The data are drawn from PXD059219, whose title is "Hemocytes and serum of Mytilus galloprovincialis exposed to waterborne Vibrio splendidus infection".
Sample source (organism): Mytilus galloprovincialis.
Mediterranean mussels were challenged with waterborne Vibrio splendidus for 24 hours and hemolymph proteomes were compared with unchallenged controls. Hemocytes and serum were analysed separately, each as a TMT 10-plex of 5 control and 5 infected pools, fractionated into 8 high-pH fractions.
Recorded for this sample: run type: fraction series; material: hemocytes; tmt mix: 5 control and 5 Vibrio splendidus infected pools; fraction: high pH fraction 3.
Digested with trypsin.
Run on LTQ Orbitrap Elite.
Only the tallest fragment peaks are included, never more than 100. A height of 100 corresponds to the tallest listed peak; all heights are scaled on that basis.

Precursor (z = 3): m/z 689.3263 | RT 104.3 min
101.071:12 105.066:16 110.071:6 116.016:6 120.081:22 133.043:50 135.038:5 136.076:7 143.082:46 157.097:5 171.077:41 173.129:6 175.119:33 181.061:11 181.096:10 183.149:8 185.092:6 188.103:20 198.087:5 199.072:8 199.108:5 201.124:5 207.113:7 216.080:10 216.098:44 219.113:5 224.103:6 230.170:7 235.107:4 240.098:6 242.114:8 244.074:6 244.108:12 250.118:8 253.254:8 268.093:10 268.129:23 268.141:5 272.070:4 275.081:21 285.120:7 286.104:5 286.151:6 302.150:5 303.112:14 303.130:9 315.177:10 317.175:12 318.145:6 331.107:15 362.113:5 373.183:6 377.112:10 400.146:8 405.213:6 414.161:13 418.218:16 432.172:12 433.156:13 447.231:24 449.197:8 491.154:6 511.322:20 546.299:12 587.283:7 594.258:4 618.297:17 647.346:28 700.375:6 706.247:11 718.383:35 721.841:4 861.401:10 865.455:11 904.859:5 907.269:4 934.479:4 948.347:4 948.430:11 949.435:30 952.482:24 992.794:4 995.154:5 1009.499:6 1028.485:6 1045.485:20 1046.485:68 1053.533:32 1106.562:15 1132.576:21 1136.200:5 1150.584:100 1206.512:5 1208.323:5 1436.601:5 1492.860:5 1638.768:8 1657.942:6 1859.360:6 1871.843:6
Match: SQSEC[+57.0215]NPLPTSFATVGSQR (confidence 99%)
Modified residues: carbamidomethylation on C5; Chemical formula: C85H136N26O32S; Precursor error: +1.7 ppm; Intensity explained: 44%; Bond coverage: 13 of 18; Neutral mass: 2064.957 Da; Order not fixed by the main ion series: S1-Q2, C5-N6, P7-L8, G16-Q18
Peak annotations:
101.071	imm. Q
120.081	imm. F
133.043	imm. C(cam)
175.119	y1+
188.103	a2+
198.087	b2-H2O+
199.072	b2-NH3+
216.098	b2+
285.120	b3-H2O+
286.104	b3-NH3+
286.151	y2-NH3+
303.130	b3+
373.183	y3-NH3+
377.112	internal-SEC[+57.0215]
414.161	b4-H2O+
432.172	b4+
447.231	y4+
491.154	internal-SEC[+57.0215]N
546.299	y5+
647.346	y6+
700.375	y7-H2O+
706.247	b6+
718.383	y7+
865.455	y8+
934.479	y9-H2O+
952.482	y9+
1053.533	y10+
1132.576	y11-H2O+
1150.584	y11+